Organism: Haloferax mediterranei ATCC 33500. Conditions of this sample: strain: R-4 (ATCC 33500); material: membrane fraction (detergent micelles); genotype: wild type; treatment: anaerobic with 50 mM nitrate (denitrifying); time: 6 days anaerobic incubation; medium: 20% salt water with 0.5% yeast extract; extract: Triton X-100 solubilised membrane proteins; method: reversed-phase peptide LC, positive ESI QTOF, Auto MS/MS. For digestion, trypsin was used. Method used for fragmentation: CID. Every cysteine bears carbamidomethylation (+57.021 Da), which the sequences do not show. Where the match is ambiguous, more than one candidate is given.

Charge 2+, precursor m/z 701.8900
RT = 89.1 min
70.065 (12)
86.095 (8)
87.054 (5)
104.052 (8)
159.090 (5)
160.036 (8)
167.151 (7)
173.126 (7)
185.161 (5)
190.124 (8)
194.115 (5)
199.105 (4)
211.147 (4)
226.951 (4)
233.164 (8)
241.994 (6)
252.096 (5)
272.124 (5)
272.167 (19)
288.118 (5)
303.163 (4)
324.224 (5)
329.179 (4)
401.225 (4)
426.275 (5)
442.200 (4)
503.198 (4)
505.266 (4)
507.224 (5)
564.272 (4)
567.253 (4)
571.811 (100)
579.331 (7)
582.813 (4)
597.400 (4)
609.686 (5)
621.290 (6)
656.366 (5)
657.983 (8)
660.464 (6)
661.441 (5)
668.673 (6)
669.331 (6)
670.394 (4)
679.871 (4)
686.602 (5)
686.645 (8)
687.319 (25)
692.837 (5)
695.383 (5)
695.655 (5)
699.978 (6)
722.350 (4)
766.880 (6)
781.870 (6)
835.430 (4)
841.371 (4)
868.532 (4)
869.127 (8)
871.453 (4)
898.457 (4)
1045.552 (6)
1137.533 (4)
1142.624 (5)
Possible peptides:
- FLPPLLTGYEPR (secure, 99%)
Formula: C68H103N15O17 | Monoisotopic mass: 1401.7656 Da | Precursor error: -0.1 ppm | Matched intensity: 38% | Bond coverage: 7 of 11 | Protein: Cytochrome B (norB, I3R6L7) | Taxon: Haloferax mediterranei | Residues whose order the peaks leave open: F1-L2, P4-L5, Y9-E10, P11-R12
Matched peaks: 70.065 imm. P, 86.095 imm. L/I, 233.164 a2+, 272.167 y2+, 324.224 PLL internal, 564.272 y4+, 571.811 y10++, 621.290 y5+, 722.350 y6+, 835.430 y7+, 1045.552 y9+, 1142.624 y10+